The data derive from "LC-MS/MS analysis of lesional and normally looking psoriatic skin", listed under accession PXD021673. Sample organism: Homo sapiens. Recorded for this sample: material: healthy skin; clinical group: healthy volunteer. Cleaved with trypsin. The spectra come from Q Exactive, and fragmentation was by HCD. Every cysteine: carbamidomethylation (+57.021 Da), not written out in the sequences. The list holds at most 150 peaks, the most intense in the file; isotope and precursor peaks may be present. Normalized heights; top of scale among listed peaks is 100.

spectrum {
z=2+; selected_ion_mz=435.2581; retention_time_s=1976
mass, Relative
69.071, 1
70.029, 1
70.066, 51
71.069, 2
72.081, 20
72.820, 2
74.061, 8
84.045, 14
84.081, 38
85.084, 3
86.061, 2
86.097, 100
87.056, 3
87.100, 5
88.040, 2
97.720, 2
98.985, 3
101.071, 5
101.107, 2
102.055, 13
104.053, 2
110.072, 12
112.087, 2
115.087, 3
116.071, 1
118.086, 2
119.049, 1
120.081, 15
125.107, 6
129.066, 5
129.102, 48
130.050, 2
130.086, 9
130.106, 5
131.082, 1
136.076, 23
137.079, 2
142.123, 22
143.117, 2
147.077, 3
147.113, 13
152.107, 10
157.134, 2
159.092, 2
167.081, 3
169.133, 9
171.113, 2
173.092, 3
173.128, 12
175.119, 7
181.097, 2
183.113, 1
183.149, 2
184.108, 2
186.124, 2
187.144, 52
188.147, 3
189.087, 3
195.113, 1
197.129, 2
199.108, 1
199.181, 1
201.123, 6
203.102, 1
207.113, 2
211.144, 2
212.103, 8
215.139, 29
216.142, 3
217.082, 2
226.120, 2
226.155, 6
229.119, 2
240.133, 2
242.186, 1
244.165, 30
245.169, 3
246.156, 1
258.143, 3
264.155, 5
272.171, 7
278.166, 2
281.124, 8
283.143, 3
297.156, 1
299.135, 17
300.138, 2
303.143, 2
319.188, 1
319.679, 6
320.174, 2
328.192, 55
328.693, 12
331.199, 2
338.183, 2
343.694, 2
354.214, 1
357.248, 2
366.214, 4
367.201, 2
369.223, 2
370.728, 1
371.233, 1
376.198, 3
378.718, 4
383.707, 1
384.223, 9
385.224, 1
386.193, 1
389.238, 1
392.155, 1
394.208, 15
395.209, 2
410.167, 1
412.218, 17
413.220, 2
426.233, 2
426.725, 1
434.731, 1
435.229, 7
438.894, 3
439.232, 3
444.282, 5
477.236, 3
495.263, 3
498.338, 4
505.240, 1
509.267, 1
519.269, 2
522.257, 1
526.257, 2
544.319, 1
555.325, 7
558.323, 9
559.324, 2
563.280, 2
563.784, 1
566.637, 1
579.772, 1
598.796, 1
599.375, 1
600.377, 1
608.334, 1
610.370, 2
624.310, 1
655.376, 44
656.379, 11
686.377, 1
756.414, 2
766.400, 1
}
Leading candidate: LTPNSIPK - 0.99
Modifications: none | Formula: C39H68N10O12 | Precursor error: -0.2 ppm | Intensity explained: 64% | Bond coverage: 7 of 7 | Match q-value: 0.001 | Protein's organism: Homo sapiens | Cleavage: one end was not made by the enzyme | Residues whose order the peaks leave open: none
Fragment matches: imm(L/I) = 86.097, y6^2 = 328.192, a2 = 187.144, imm(P) = 70.066, y1-H2O = 129.102, y6 = 655.376, imm(K-NH3) = 84.081, y2 = 244.165, b2 = 215.139, internal-PNS = 299.135, internal-PNSI = 412.218, y1 = 147.113, y6^2 iso1 = 328.693, internal-SI-CO = 173.128, y6 iso1 = 656.379, y1-NH3 = 130.086, y5 = 558.323, internal-PN = 212.103, internal-PNS-H2O = 281.124, imm(T) = 74.061, internal-SI = 201.123, y2-H2O = 226.155, y6-NH3^2 = 319.679, y4 = 444.282, y1-H2O iso1 = 130.106, imm(L/I) iso1 = 87.100, y7^2 = 378.718, a2 iso1 = 188.147, imm(N) = 87.056, imm(K-NH3) iso1 = 85.084, y2 iso1 = 245.169, b2 iso1 = 216.142, imm(P) iso1 = 71.069, internal-PNSI iso1 = 413.220, internal-PNS iso1 = 300.138, internal-TP-CO = 171.113, imm(K) = 101.107, y3 = 357.248, internal-IP = 211.144, internal-PN-CO = 184.108, internal-TP-H2O = 181.097, internal-IP-CO = 183.149, b4 = 426.233, b2-H2O = 197.129, y5 iso1 = 559.324, internal-SI-H2O = 183.113, internal-PNSIP = 509.267, internal-TP = 199.108, b6-H2O = 608.334, y6-H2O^2 = 319.188